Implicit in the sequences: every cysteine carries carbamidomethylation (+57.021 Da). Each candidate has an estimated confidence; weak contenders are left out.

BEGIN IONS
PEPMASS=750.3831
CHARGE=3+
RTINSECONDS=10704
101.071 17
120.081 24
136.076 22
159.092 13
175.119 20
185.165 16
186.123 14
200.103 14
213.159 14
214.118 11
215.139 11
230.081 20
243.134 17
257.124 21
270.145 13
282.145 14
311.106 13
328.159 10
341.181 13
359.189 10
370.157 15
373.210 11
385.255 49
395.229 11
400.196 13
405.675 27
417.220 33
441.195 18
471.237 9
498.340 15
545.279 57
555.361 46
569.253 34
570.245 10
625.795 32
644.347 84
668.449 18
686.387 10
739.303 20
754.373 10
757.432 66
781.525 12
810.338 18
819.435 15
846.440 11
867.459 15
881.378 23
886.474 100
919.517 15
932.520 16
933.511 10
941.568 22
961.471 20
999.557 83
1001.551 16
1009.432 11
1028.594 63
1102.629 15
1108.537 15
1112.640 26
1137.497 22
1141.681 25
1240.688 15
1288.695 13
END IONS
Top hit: YM(+15.99)SVNQAAQQLLEIVQNQR
Posterior probability: 0.99
Formula: C95H157N29O32S | Calculated mass: 2248.1270 Da | Intensity explained: 52% | Bond coverage: 13 of 18 | From protein: Diphthine methyl ester synthase (DPH5, Q9H2P9) | Organism: Homo sapiens | Measured neutral mass: 2248.127 Da | Residues whose order the peaks leave open: Y1-M2, S3-Q6, N17-Q18
Assignments:
ion	m/z
immonium Q	101.071
immonium Y	136.076
y1	175.119
internal-IV-CO	185.165
internal-VN-CO	186.123
internal-QA	200.103
internal-IV	213.159
internal-VN	214.118
internal-LE-CO	215.139
internal-LE	243.134
internal-QQ	257.124
b2	311.106
internal-AQQ	328.159
y3-NH3	400.196
y3	417.220
y4	545.279
y5	644.347
b6	739.303
y6	757.432
b7	810.338
b8	881.378
y7	886.474
y8	999.557
b9	1009.432
y9	1112.640
b10	1137.497
y10	1240.688

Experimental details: Organism(s): Homo sapiens. Conditions of this sample: material: prostate tissue, FFPE radical prostatectomy; extract: whole cell protein extract, FASP digest; method: super-SILAC spike-in, SAX fractionation, Q Exactive. The proteins were cleaved with trypsin. Fragmentation mode: HCD.